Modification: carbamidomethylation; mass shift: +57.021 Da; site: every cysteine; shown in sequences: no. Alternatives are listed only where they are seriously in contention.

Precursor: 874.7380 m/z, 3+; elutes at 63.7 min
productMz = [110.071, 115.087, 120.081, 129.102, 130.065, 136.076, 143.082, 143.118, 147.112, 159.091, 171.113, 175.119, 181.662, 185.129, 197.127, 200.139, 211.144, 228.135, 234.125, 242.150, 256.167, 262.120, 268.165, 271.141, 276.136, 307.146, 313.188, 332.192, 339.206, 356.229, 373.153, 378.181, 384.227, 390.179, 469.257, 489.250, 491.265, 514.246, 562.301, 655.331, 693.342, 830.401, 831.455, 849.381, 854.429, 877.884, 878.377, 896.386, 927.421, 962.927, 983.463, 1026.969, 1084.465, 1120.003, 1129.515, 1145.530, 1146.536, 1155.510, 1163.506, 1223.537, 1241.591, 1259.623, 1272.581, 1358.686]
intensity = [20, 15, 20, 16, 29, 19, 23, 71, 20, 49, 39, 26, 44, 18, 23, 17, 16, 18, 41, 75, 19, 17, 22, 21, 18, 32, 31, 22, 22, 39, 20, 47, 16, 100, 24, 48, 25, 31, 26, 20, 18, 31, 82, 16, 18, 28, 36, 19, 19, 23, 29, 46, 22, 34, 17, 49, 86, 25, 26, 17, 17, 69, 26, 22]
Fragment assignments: 147.112 y1+ +K, 307.146 y2+ +C, 378.181 y3+ +A, 491.265 y4+ +I, 562.301 y5+ +A, 693.342 y6+ +M, 830.401 y7+ +H, 1272.581 y12+, 849.381 y16++, 877.884 y17++ +G, 927.421 y18++ +V, 962.927 y19++ +A, 1026.969 y21++ +GA, 1084.465 y22++ +D, 1120.003 y23++ +A, 1155.510 y24++ +A, 171.113 b2+ +GL, 242.150 b3+ +A, 313.188 b4+ +A, 384.227 b5+ +A, 129.102 y1-H2O+, 143.118 a2+, 356.229 a5+, 228.135 internal AVG, 256.167 internal LAA, 271.141 internal GNV, 110.071 imm. H
Proposed peptide: GLAAAADGAAVGCGHAGDGNVHMAIACK (99%)
Chemical formula: C106H172N36O36S3
Precursor mass error: +0.9 ppm
Matched intensity: 41%
Cleavages seen: 18 of 27
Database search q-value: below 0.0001
Protein: Uncharacterized FAD-linked oxidoreductase Rv2280 (Rv2280, P9WIT1)
Residues: 361-388
Measured neutral mass: 2621.192 Da
Order not shown by the fragments: G1-L2, G8-A9, C13-A16, G17-V21

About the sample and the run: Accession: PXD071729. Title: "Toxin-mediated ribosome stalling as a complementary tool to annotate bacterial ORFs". Material from Mycobacterium tuberculosis H37Rv was analysed. Digestion: trypsin. The experiment used Orbitrap Eclipse as its mass spectrometer.